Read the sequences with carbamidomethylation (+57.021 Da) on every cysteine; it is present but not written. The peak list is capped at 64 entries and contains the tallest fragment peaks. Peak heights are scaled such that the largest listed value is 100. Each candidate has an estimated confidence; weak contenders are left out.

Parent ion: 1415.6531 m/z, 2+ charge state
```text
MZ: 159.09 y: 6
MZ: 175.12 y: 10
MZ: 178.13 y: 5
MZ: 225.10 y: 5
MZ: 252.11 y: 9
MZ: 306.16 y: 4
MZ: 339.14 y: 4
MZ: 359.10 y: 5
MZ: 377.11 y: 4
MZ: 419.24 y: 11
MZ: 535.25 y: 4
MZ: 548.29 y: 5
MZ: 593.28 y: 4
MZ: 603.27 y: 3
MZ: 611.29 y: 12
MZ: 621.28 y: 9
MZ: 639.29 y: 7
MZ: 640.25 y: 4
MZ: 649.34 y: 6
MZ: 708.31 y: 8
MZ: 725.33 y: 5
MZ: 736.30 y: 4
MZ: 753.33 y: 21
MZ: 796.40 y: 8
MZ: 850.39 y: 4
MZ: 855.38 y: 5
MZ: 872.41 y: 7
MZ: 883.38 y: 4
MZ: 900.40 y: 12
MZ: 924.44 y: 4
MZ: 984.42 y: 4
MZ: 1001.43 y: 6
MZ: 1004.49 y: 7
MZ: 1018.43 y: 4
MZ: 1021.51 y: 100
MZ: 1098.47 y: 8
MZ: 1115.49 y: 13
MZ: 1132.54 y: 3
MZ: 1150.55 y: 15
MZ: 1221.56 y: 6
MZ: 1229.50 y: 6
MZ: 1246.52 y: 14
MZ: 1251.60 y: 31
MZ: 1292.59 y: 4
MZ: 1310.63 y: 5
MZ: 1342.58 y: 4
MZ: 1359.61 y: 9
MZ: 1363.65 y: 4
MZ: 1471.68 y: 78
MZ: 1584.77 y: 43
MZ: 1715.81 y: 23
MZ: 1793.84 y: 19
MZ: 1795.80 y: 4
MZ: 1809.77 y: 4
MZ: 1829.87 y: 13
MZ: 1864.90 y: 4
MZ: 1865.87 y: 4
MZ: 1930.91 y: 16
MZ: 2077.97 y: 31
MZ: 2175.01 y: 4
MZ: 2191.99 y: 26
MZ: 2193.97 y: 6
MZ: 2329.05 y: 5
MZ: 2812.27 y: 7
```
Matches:
1. LDWSHNFTNMLGYTEPQFTELMR (0.99)
Mods: none
Elemental formula: C127H184N32O38S2
Error: +0.9 ppm
Residues the ladder does not order: L1-S4, G12-Y13, P16-Q17
Matched peaks: 175.12 (y1 +R) | 306.16 (y2 +M) | 419.24 (y3 +L) | 548.29 (y4 +E) | 649.34 (y5 +T) | 796.40 (y6 +F) | 1021.51 (y8 +PQ) | 1150.55 (y9 +E) | 1251.60 (y10 +T) | 1471.68 (y12 +GY) | 1584.77 (y13 +L) | 1715.81 (y14 +M) | 1829.87 (y15 +N) | 1930.91 (y16 +T) | 2077.97 (y17 +F) | 2191.99 (y18 +N) | 2329.05 (y19 +H) | 639.29 (b5) | 753.33 (b6 +N) | 900.40 (b7 +F) | 1115.49 (b9 +TN) | 1246.52 (b10 +M) | 1359.61 (b11 +L) | 1809.77 (b15) | 1004.49 (y8-17) | 1132.54 (y9-18) | 1292.59 (y21-18^2+) | 621.28 (b5-18) | 736.30 (b6-17) | 883.38 (b7-17) | 984.42 (b8-17) | 1098.47 (b9-17) | 1229.50 (b10-17) | 1342.58 (b11-17) | 611.29 (a5) | 725.33 (a6) | 872.41 (a7) | 225.10 (internal SH) | 252.11 (internal HN) | 339.14 (internal SHN) | 603.27 (internal PQFTE) | 159.09 (W immonium)

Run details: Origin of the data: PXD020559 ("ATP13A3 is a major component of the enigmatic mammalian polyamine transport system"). The sample comes from Cricetulus griseus. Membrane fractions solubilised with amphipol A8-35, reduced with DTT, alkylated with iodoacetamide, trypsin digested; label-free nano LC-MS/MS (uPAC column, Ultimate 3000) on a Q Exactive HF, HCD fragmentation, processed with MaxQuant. Sample conditions: strain: CHO cells; material: cells; extract: membrane fraction. Proteins were cut into peptides with trypsin. The instrument in this experiment was Q Exactive HF. The software merged each recognised isotope cluster into one peak at charge 1.